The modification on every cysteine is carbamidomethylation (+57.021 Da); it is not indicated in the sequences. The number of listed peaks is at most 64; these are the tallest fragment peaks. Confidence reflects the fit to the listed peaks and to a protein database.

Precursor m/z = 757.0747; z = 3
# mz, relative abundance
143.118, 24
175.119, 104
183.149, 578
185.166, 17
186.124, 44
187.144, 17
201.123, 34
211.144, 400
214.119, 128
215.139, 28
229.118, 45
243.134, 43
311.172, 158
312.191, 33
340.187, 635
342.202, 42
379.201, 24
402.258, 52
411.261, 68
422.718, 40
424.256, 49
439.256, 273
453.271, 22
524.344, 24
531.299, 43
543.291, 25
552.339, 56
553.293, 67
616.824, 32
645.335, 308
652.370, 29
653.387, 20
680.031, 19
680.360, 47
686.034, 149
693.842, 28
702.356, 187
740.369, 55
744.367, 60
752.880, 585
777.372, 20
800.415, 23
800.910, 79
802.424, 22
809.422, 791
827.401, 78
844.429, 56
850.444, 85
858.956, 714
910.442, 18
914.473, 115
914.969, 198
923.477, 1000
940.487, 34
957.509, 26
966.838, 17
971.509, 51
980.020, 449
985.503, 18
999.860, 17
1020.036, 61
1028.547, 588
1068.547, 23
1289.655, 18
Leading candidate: (+43.01)-GLPLEVITNGFQISPEEARR
Assignment confidence: 85%
Modified residues: carbamylation on the N-terminus; Molecular formula: C99H161N29O32; Calculated mass: 2268.1862 Da; Backbone bonds with an ion: 16 of 19; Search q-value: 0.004; Neutral mass: 2268.202 Da
Fragment annotation:
175.119  y1
183.149  internal LP-CO
186.124  a2
187.144  internal IT-CO
201.123  internal IS
211.144  internal LP
214.119  b2
215.139  internal IT
229.118  internal EV
243.134  internal LE
311.172  b3
340.187  internal PLE
342.202  internal LEV
379.201  y6++
402.258  y3
422.718  y7++
424.256  b4
439.256  internal PLEV
453.271  internal LPLE
531.299  y4
543.291  y9++
552.339  internal PLEVI
553.293  b5
616.824  y10++
645.335  y11++
652.370  b6
653.387  internal PLEVIT
686.034  y18+++
693.842  y12-NH3++
702.356  y12++
740.369  y6-NH3
744.367  y13-NH3++
752.880  y13++
800.415  y14-H2O++
800.910  y14-NH3++
809.422  y14++
827.401  y7-NH3
844.429  y7
850.444  y15-NH3++
858.956  y15++
914.473  y16-H2O++
914.969  y16-NH3++
923.477  y16++
940.487  y8-NH3
957.509  y8
971.509  y17-NH3++
980.020  y17++
1020.036  y18-NH3++
1028.547  y18++
1068.547  y9-NH3
1289.655  y11

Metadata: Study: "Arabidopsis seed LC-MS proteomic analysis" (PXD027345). The biological material was derived from Arabidopsis thaliana. The sample: strain: Columbia-0; material: germinating seeds; genotype: wild type; extract: total protein, chloroform/methanol precipitation, tryptic digest. Cleavage enzyme: trypsin. Setup: Q Exactive HF, HCD.